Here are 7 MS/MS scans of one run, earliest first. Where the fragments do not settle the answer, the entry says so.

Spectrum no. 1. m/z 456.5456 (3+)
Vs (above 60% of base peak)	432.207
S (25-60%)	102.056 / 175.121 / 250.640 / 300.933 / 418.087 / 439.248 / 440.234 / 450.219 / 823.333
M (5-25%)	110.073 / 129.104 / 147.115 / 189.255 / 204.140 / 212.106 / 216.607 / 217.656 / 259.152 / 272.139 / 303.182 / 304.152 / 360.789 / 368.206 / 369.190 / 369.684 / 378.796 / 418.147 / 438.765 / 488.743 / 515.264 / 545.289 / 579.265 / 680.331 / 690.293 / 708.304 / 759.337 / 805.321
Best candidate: RM[Oxidation]QLDEEM[Oxidation]QR
Estimated confidence: firm
Other contenders: nothing close
Formula: C52H90N18O21S2
Order taken from the database: R1-M2
Peak assignments: 432.21 b3, 175.12 y1, 102.06 Imm-E, 450.22 y3, 823.33 y6, 579.27 y4, 708.30 y5, 759.34 y6-CH4SO, 303.18 y2, 368.21 b3-CH4SO, 545.29 b4, 304.15 b2, 515.26 y4-CH4SO, 690.29 y5-H2O, 216.61 b3++, 805.32 y6-H2O

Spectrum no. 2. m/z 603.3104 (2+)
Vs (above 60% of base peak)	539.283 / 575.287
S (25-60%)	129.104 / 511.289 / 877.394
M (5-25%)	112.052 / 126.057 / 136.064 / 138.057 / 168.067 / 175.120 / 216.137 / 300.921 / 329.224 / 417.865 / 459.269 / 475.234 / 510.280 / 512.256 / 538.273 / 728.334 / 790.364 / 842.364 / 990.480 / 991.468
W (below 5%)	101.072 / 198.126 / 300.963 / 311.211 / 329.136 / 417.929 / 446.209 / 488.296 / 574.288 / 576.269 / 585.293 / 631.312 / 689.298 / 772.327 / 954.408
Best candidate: SKISGTAEC[Carbamidomethyl]PR
Estimated confidence: good
Other contenders: nothing close
Formula: C48H84N16O18S
Order taken from the database: S1-K2, G5-P10
Peak assignments: 877.39 y8, 216.14 b2, 990.48 y9, 329.22 b3, 790.36 y7, 175.12 y1, 311.21 b3-H2O, 198.13 b2-H2O

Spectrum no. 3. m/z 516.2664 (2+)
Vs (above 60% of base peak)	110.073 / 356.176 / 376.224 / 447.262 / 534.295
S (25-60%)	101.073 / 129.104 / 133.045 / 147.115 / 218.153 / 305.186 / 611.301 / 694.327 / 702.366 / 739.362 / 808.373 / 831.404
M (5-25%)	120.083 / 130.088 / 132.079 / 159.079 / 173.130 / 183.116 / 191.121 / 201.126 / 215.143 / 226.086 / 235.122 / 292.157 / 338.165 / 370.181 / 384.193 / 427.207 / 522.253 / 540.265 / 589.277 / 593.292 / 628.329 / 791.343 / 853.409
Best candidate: VTEIDNQGR
Estimated confidence: good
Other contenders: nothing close
Formula: C41H70N14O17
Order taken from the database: V1-T2, D5-R9
Peak assignments: 702.37 y6, 831.40 y7, 589.28 y5, 540.27 b5-H2O, 173.13 a2, 183.12 b2-H2O, 201.13 b2

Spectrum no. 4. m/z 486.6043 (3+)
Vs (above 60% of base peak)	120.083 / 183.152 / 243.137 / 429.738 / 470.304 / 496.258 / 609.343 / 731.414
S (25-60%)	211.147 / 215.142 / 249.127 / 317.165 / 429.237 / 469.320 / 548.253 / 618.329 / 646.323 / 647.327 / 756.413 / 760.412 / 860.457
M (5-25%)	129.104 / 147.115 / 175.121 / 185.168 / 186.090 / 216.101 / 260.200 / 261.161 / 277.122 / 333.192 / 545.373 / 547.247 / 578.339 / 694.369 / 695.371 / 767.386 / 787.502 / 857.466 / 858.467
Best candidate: IVVHELPYM[Oxidation]VNK
Estimated confidence: good
Other contenders: nothing close
Formula: C67H108N16O18S
Order taken from the database: I1-E5, P7-V10
Peak assignments: 496.26 y8-H2O++, 647.33 b11-H2O++, 185.17 a2, 147.12 y1, 767.39 y6, 261.16 y2, 578.34 b5

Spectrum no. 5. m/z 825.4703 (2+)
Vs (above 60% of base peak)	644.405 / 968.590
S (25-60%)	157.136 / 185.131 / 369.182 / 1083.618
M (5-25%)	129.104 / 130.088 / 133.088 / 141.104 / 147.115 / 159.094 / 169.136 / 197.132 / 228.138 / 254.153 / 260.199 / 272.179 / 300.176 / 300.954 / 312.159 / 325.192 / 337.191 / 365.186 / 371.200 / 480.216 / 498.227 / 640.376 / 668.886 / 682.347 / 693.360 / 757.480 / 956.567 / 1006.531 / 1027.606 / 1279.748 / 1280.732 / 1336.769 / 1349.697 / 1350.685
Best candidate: ALEGPVDPNIPSSILK
Estimated confidence: firm
Other contenders: nothing close
Formula: C74H124N18O24
Order taken from the database: A1-L2, P5-V6, P8-I10, P11-I14
Peak assignments: 968.59 y9, 644.41 y6, 1083.62 y10, 157.14 a2, 185.13 b2, 369.18 int. GPVD, 640.38 y12++, 312.16 int. PVD, 147.12 y1, 1279.75 y12, 1336.77 y13, 668.89 y13++, 129.10 y1-H2O, 169.14 int. PV-CO, 682.35 b7, 371.20 b4, 228.14 int. NI, 1006.53 b10, 254.15 int. GPV, 197.13 int. PV, 260.20 y2, 130.09 y1-NH3, 325.19 int. PNI

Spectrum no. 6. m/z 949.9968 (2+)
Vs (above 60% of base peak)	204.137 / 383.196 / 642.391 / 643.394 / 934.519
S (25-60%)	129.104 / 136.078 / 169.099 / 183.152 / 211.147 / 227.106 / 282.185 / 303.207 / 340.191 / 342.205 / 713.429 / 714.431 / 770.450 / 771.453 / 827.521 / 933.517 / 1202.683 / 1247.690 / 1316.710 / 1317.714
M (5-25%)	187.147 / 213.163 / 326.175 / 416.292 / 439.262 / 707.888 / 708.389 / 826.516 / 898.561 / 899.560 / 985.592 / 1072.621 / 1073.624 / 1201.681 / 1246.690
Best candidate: VLELAYLNSNYQTGWK
Estimated confidence: tentative
Other contenders: nothing close
Peak assignments: 136.08 Imm-Y, 342.21 b3, 213.16 b2

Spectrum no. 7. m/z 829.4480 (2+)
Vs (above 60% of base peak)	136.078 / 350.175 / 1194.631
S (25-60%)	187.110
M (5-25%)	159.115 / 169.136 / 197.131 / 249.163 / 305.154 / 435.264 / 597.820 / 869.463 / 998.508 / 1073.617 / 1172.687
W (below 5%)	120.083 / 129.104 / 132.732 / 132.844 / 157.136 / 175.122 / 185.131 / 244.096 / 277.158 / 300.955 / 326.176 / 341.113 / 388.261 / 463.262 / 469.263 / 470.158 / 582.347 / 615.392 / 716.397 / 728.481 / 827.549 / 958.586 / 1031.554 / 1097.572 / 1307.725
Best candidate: NGANEVDMVINIGALK
Estimated confidence: good
Other contenders: nothing close
Formula: C70H120N20O24S
Order taken from the database: N1-E5, N11-I12, G13-K16
Peak assignments: 1073.62 y10, 1172.69 y11, 728.48 y7, 827.55 y8, 388.26 y4, 615.39 y6, 958.59 y9, 129.10 y1-H2O
Looks chimeric with: SVYIPVEGTEIFFR (2+, m/z 828.94): 175.12 y1, 187.11 b2, 350.18 b3, 463.26 b4, 469.26 y3, 582.35 y4, 869.46 y7, 998.51 y8, 1097.57 y9, 1194.63 y10, 1307.73 y11

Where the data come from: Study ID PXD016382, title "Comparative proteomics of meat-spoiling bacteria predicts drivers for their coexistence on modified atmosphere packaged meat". Sample conditions: material: bacterial cells; medium: meat simulation medium; time: exponential growth phase. Digestion protease: trypsin. MS instrument: Q Exactive HF-X | fragmentation: HCD.